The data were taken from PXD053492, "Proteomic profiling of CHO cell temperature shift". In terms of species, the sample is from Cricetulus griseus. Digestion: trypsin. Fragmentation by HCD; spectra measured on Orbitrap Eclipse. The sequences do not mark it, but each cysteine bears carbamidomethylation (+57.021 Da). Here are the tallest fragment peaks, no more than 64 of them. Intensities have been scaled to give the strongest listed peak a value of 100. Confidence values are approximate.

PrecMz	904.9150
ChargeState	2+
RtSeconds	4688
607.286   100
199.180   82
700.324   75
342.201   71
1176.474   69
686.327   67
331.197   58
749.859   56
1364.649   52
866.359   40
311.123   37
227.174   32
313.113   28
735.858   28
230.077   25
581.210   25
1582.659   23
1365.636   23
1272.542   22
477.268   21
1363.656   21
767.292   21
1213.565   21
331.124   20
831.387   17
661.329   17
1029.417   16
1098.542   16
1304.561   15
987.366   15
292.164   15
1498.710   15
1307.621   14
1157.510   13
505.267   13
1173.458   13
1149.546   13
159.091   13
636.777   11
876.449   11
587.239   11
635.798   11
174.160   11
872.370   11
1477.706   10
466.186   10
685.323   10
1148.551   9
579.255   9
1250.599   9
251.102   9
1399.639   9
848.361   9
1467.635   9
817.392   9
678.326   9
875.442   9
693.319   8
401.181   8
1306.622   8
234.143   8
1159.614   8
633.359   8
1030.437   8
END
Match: LIDYKPCAHDWVYE (99%)
Mods: only the fixed ones; Elemental formula: C84H117N19O24S; Calculated mass: 1807.8240 Da; Backbone bonds with an ion: 10 of 13; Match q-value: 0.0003; Protein match: Nucleoside diphosphate kinase (LOC100765627, G3HBD3); Position in protein: 139-152; Taxon: Cricetulus griseus; Order not shown by the fragments: P6-A8
Assignments: y2 311.123 | y6 848.361 | y9 1176.474 | y10 1304.561 | y11 1467.635 | y12 1582.659 | b2 227.174 | b3 342.201 | b4 505.267 | b5 633.359 | b9 1098.542 | b10 1213.565 | b10²⁺ 607.286 | b11 1399.639 | b11²⁺ 700.324 | b12 1498.710 | b12²⁺ 749.859 | b13²⁺ 831.387 | a2 199.180 | a4 477.268 | int. YK 292.164 | int. DWV 401.181 | int. PCAH 466.186 | int. PCAHD 581.210 | int. PCAHDW 767.292 | Imm-W 159.091